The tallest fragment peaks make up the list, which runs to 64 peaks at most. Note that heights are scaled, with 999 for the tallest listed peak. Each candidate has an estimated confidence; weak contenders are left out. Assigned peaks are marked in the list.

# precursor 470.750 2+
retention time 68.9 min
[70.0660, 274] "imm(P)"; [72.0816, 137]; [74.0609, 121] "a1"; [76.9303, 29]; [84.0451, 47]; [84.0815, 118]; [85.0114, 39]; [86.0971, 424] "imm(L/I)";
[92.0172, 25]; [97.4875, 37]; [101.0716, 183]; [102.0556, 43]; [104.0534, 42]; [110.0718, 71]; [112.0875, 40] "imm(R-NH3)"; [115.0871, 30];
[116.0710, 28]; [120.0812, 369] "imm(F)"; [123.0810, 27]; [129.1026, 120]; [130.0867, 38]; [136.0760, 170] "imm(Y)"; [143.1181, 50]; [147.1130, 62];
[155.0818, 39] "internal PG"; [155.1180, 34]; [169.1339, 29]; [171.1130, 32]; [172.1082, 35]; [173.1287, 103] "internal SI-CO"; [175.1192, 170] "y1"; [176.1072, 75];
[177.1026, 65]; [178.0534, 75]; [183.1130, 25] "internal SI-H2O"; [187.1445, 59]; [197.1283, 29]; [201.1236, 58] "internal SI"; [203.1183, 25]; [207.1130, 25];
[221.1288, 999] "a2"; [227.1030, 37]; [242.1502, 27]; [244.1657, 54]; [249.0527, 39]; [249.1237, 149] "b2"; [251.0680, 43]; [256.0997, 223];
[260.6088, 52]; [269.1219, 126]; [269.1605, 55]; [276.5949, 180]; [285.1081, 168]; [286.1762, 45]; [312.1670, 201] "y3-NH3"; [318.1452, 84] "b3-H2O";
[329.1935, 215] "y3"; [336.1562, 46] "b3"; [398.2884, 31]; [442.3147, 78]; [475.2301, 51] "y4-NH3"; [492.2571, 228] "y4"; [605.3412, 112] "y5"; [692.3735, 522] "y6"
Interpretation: TFSIYPGR
Conf.: near certain, 98%
Mods: none
Elemental formula: C44H65N11O12
Calculated mass: 939.4814 Da
Backbone bonds with an ion: 5 of 7
Measured neutral mass: 939.485 Da
Termini: one end was not made by the enzyme
Order not shown by the fragments: T1-F2, P6-G7

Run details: The digestion used trypsin. Peptides were fragmented with HCD and the spectra were recorded on Q Exactive.